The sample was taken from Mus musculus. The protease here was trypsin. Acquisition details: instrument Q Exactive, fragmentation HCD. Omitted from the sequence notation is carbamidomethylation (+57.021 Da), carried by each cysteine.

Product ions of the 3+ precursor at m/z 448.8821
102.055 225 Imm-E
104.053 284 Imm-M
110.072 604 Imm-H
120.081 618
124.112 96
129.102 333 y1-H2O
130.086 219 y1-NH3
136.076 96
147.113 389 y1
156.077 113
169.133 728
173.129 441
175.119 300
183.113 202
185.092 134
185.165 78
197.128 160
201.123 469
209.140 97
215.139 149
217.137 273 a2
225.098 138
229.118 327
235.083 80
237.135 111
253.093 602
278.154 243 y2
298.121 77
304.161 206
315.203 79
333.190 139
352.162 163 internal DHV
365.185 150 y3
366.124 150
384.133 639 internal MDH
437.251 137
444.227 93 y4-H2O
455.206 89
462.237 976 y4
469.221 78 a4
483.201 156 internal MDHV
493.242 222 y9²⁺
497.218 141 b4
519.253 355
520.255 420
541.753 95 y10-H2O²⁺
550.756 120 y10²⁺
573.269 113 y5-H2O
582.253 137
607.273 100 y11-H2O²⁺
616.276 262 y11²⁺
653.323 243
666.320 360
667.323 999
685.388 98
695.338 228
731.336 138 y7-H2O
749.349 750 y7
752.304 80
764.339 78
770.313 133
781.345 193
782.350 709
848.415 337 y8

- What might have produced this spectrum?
  LMDHVGTEPSMK
Reliability: 0.99
Also possible: none in contention
Probably co-isolated: IDFGESAR, 2+, precursor 447.72. Ions: y1 175.119, b2 229.118, y3 333.190, y5 519.253, y6 666.320, y7 781.345